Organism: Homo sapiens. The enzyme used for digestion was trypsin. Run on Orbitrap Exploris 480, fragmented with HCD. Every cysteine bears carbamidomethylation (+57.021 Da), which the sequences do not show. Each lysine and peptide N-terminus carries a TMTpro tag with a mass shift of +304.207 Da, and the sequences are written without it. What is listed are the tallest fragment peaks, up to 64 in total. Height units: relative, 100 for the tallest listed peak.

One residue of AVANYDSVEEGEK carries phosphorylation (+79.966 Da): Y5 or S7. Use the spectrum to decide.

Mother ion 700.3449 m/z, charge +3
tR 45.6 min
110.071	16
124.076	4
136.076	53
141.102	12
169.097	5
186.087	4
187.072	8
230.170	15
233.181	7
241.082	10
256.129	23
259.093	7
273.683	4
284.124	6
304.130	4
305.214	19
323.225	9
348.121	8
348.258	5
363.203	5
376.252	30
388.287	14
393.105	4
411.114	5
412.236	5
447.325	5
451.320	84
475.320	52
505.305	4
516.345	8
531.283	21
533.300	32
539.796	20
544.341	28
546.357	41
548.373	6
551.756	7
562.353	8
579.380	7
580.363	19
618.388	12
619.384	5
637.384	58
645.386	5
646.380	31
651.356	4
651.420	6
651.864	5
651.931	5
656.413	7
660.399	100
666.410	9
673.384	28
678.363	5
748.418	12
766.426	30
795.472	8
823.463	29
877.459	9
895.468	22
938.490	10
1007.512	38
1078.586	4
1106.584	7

S7 carries the modification: AVANYDS[Phospho]VEEGEK. There is a fit between b(5) at 823.463 and b(6) at 938.490 and S7, and none between b(5) at 823.463 and b(6) at 938.490 and Y5.

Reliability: confident
Peak labels:
- y(1) +K, 451.320
- y(2) +E, 580.363
- y(3) +G, 637.384
- y(4) +E, 766.426
- y(5) +E, 895.468
- b(1) +A, 376.252
- b(2) +V, 475.320
- b(3) +A, 546.357
- b(4) +N, 660.399
- b(5) +Y, 823.463
- b(6) +D, 938.490
- y(2)-H2O, 562.353
- y(4)-H2O, 748.418
- y(5)-H2O, 877.459
- b(7)-H3PO4, 1007.512
- b(8)-H3PO4, 1106.584
- a(1), 348.258
- a(2), 447.325
- a(5), 795.472
- internal AN, 186.087
- internal EG, 187.072
- internal EE-H2O, 241.082
- internal EE, 259.093
- Y immonium, 136.076
- whole tag, 305.214